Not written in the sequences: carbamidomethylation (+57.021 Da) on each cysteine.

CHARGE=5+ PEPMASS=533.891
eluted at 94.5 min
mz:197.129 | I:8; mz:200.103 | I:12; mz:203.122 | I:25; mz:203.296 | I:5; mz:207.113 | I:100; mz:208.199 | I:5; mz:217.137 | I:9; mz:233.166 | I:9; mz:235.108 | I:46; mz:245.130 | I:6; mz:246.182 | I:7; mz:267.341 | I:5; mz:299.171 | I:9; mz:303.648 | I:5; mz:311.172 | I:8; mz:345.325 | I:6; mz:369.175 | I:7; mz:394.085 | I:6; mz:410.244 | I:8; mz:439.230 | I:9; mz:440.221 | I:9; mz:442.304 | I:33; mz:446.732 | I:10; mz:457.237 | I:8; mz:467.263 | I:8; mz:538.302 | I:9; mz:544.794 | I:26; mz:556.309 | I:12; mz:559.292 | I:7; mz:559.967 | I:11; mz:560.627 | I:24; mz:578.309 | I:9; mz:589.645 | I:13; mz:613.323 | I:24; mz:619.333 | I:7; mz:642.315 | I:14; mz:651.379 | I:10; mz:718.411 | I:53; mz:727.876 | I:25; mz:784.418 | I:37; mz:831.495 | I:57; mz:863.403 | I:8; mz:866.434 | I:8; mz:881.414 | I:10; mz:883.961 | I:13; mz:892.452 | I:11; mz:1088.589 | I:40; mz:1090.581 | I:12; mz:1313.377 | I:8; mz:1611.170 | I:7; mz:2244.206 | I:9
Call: QSVAAVLMVAQLTQHPVHICHVAR [high]
PTMs: only the fixed ones
Theoretical neutral mass: 2664.4105 Da
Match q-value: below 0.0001
Protein's organism: Mus musculus
Order not shown by the fragments: Q1-A5, L7-V9, A10-Q11, T13-Q14, P16-V17, H18-I19, C20-R24
Peak assignments:
ion	m/z
y9	1088.589
y13(2+)	784.418
y9(2+)	544.794
y12(2+)	727.876
y10(2+)	613.323
y5	642.315
y15(2+)	883.961
y15(3+)	589.645
b6	556.309
y7	892.452
b7-18	651.379
y7(2+)	446.732
b6-18	538.302
b5-18	439.230
int VAQ	299.171
b5	457.237
b4-17	369.175

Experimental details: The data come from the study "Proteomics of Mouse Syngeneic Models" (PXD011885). The sample was prepared from Mus musculus. Experimental condition: strain: A20; tumor type: B cell lymphoma; extract: membrane-enriched fraction. Enzymatic digestion was performed using trypsin. The instrument was Q Exactive, and the fragmentation method was HCD.